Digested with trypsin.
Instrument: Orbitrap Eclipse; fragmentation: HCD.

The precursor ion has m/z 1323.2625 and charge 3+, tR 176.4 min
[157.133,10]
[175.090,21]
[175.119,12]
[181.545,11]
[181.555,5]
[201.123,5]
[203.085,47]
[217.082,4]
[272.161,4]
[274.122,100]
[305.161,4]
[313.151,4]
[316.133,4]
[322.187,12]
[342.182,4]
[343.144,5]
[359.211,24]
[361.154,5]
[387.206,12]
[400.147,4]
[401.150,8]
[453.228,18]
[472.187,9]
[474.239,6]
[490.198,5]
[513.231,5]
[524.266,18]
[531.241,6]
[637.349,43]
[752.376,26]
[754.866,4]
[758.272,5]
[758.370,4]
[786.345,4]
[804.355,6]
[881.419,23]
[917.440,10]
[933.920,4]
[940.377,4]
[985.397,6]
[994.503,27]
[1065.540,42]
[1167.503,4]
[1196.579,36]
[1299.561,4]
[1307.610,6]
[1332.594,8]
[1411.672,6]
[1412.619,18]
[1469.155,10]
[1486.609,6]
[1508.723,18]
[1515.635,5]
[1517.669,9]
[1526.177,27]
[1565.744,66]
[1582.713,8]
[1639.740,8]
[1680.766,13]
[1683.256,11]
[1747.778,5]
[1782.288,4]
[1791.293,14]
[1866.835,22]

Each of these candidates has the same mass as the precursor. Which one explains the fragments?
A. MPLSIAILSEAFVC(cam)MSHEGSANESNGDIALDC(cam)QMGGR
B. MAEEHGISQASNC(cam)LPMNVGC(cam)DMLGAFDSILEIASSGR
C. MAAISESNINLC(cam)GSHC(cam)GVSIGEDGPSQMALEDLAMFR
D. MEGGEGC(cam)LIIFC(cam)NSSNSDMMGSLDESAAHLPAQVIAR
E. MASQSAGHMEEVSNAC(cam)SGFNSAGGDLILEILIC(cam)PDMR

Candidate C, MAAISESNINLC(cam)GSHC(cam)GVSIGEDGPSQMALEDLAMFR. In terms of matched b and y ions, the counts are 2 for A, 2 for B, 32 for C, 1 for D and 2 for E.

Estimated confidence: 99%
What each peak is:
274.122  b3
1565.744  y14
203.085  b2
637.349  y5
1065.540  y9
1196.579  y10
1526.177  y28 2+
994.503  y8
752.376  y6
359.211  a4
881.419  y7
1866.835  y17
175.090  a2
1412.619  y26 2+
453.228  y3
524.266  y4
1508.723  y13
1791.293  y33 2+
1680.766  y15
175.119  y1
387.206  b4
322.187  y2
1683.256  y31 2+
1469.155  y27 2+
917.440  b9
1517.669  y28-NH3 2+
1332.594  y25 2+
1582.713  y29 2+
1639.740  y30 2+
1411.672  y12
474.239  b5
1307.610  y11-NH3
804.355  b8
201.123  internal IS
1747.778  y32 2+
786.345  b8-H2O
933.920  y17 2+
272.161  internal AIS
305.161  y2-NH3
313.151  internal PSQ
754.866  y13 2+
217.082  internal SE
1782.288  y33-H2O 2+